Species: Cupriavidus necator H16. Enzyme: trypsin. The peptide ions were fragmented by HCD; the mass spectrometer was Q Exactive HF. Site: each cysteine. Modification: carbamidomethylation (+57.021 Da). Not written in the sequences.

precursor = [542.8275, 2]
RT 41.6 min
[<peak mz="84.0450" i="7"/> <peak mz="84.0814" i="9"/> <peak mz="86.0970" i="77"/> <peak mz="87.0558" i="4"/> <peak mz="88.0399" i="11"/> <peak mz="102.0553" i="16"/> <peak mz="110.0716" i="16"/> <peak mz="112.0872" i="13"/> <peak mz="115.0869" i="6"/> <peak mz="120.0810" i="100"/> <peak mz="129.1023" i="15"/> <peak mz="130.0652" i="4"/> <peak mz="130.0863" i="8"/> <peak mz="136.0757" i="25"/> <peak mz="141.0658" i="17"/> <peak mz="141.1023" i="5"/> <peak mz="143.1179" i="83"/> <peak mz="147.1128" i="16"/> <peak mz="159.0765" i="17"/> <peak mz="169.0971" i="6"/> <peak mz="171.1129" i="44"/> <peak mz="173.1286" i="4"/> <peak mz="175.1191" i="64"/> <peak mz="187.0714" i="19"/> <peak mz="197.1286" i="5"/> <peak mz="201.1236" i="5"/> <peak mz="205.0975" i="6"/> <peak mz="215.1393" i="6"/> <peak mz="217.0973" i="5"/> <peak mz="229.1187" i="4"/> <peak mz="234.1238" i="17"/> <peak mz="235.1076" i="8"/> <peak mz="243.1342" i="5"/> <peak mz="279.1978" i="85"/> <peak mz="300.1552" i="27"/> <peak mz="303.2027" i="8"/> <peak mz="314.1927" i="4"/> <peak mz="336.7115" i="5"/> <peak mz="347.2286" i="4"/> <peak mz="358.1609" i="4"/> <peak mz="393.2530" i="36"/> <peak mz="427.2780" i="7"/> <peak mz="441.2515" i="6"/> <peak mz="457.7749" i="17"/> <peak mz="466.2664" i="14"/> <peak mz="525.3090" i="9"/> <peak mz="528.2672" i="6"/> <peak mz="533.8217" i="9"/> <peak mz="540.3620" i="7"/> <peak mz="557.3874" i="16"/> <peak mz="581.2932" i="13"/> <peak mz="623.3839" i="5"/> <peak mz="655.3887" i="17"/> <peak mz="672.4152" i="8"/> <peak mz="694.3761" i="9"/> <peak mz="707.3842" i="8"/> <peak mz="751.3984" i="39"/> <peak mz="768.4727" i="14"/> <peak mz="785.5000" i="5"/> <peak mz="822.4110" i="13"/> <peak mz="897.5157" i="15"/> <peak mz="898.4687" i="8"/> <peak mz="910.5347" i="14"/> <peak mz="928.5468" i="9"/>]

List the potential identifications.
GIELDLLRR (confident, 99%)

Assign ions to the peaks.
84.05 → immonium E-H2O
86.10 → immonium L/I
88.04 → immonium D
102.06 → immonium E
112.09 → immonium R-NH3
143.12 → a(2)
171.11 → b(2)
175.12 → y(1)
201.12 → internal-LD-CO
215.14 → internal-IE-CO
229.12 → internal-LD
243.13 → internal-IE
279.20 → y(4)²⁺
300.16 → b(3)
314.19 → y(2)-NH3
336.71 → y(5)²⁺
358.16 → internal-ELD
393.25 → y(6)²⁺
427.28 → y(3)-NH3
457.77 → y(7)²⁺
528.27 → b(5)
533.82 → parent-H2O²⁺
540.36 → y(4)-NH3
557.39 → y(4)
655.39 → y(5)-NH3
672.42 → y(5)
768.47 → y(6)-NH3
785.50 → y(6)
897.52 → y(7)-NH3
910.53 → b(8)
Probable co-eluting peptide: ADFGLDYGVK [z=2] - y(1) 147.11, b(2) 187.07, y(3) 303.20, y(4) 466.27, y(5) 581.29, y(6) 694.38, y(7) 751.40, y(8) 898.47